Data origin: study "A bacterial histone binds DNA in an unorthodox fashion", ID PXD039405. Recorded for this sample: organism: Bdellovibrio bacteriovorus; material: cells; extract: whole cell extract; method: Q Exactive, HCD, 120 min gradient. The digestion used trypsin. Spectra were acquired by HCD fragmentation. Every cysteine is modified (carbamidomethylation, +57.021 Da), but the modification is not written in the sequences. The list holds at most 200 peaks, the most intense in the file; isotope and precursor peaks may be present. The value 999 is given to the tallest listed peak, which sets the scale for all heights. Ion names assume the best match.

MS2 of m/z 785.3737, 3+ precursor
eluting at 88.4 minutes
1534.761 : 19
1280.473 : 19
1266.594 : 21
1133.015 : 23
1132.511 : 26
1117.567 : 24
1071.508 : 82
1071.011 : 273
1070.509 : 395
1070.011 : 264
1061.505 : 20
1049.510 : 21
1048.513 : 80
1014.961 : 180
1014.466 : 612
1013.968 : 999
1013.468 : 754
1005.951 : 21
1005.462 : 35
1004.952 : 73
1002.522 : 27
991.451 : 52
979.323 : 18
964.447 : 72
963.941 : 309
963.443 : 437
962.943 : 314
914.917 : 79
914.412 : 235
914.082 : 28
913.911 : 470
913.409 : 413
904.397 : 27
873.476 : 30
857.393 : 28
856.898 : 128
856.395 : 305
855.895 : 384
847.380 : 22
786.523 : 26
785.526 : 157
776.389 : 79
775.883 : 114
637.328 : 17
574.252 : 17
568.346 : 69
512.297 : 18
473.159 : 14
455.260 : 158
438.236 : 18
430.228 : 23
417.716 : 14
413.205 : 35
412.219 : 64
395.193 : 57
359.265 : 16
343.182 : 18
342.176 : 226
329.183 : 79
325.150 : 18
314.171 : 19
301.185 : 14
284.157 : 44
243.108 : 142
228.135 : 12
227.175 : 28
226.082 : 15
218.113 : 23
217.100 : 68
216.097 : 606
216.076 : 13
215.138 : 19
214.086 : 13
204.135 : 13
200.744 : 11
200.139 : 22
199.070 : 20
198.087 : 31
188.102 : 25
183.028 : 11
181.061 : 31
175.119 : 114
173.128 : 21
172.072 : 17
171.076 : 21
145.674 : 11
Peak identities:
* 175.12 = y1
* 301.19 = y5(2+)
* 873.48 = y8
* 1002.52 = y9
* 637.33 = y11(2+)
* 775.88 = y14(2+)
* 855.90 = y15(2+)
* 913.41 = y16(2+)
* 962.94 = y17(2+)
* 1013.47 = y18(2+)
* 1070.01 = y19(2+)
* 216.10 = b2
* 329.18 = b3
* 430.23 = b4
* 847.38 = y15-NH3(2+)
* 1004.95 = y18-NH3(2+)
* 1061.51 = y19-NH3(2+)
* 198.09 = b2-H2O
* 199.07 = b2-NH3
* 412.22 = b4-H2O
* 413.21 = b4-NH3
* 188.10 = a2
* 200.14 = internal NI-CO
* 215.14 = internal IT
* 227.18 = internal LI
* 228.14 = internal NI
* 217.10 = b2 13C
* 776.39 = y14(2+) 13C
* 856.40 = y15(2+) 13C
* 856.90 = y15(2+) 13C2
* 857.39 = y15(2+) 13C3
* 913.91 = y16(2+) 13C
* 914.41 = y16(2+) 13C2
* 914.92 = y16(2+) 13C3
* 963.44 = y17(2+) 13C
* 963.94 = y17(2+) 13C2
* 964.45 = y17(2+) 13C3
* 1005.46 = y18-NH3(2+) 13C
* 1013.97 = y18(2+) 13C
* 1014.47 = y18(2+) 13C2
* 1014.96 = y18(2+) 13C3
* 1070.51 = y19(2+) 13C
* 1071.01 = y19(2+) 13C2
* 1071.51 = y19(2+) 13C3
Potential peptides:
1) TNITVDCGGYRDESANALIER (99%)
PTMs: only the fixed ones | Theoretical neutral mass: 2353.0968 Da | Precursor error: +1.0 ppm | Observed mass: 2353.099 Da | Order taken from the database: T1-N2, G8-Y10, R11-D12, S14-N16, A17-E20